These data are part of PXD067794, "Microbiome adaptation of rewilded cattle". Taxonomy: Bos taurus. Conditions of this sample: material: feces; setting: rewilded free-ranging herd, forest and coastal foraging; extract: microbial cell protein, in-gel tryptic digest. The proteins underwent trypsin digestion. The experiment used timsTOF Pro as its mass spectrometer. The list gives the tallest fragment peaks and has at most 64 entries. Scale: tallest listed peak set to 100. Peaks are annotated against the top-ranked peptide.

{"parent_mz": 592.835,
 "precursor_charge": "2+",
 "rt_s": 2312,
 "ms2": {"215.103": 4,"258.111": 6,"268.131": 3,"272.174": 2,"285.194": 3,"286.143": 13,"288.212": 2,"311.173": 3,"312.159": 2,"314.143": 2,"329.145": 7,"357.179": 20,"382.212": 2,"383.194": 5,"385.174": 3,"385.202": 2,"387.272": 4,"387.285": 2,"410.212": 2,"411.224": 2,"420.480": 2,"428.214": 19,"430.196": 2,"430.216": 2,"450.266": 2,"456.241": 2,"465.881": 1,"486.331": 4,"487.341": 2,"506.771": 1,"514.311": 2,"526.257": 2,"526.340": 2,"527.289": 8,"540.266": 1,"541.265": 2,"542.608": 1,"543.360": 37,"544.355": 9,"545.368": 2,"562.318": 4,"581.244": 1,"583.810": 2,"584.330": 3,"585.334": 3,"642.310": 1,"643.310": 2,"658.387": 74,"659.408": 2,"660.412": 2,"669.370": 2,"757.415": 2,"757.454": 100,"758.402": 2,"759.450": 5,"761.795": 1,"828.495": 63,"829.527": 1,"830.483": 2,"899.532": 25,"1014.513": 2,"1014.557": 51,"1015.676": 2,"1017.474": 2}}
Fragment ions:
* 215.103 = VD internal
* 258.111 = DAA internal
* 268.131 = b3-H2O
* 286.143 = b3
* 357.179 = b4
* 387.272 = y3
* 428.214 = b5
* 450.266 = y9++
* 526.340 = y5-NH3
* 527.289 = b6
* 543.360 = y5
* 584.330 = parent-NH3++
* 642.310 = b7
* 658.387 = y6
* 757.454 = y7
* 828.495 = y8
* 899.532 = y9
* 1014.557 = y10
Leading candidate: AVDAAVDGVVIR, 99%
Chemical formula: C51H89N15O17
Explained intensity: 80%
Bonds covered: 7 of 11
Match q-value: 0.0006
Protein match: Inter-alpha-trypsin inhibitor heavy chain H1 (ITIH1, Q0VCM5)
Position in protein: 38-49
Termini: one end was not made by the enzyme
Order taken from the database: A1-V2, G8-V9, V10-R12